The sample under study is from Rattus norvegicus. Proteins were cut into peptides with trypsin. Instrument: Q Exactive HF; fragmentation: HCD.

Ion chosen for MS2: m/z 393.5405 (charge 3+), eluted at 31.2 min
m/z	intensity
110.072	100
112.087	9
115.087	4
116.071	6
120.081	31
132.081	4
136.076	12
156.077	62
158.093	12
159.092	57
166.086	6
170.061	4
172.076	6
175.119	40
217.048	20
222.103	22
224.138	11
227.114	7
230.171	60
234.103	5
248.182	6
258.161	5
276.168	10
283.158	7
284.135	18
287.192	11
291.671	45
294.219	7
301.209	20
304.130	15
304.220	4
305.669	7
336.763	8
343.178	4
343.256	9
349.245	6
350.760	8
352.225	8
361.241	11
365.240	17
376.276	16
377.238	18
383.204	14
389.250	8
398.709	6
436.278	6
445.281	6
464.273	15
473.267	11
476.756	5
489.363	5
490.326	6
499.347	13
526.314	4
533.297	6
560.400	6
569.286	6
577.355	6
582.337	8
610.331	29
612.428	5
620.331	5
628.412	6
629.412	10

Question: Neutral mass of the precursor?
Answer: 1177.600 Da, from (m/z − 1.00728) × 3.

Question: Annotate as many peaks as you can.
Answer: 156.077 y1 +H; 227.114 y2 +A; 284.135 y3 +G; 383.204 y4 +V; 569.286 y5 +W; 287.192 b1 +[TMT6plex]-G; 473.267 b2 +W; 610.331 b3 +H; 305.669 b3++; 398.709 b4++ +W; 476.756 b6++ +VG; 445.281 a2; 582.337 a3; 343.178 int WVG; 110.072 Imm-H; 159.092 Imm-W; 230.171 cleaved tag

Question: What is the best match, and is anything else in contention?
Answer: [TMT6plex]-GWHWVGAH 0.99

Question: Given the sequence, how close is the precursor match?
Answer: The error is +1.1 ppm relative to the theoretical m/z of 393.5401.

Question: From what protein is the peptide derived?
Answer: Peptidoglycan recognition protein 2 (Pglyrp2, M0R485), residues 434 to 441 (not unique: other genes encoding it, 1).

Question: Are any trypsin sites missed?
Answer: No missed cleavages.

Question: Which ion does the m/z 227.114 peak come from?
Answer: At m/z 227.114: y2, corresponding to the last 2 residues (AH), charge 1+.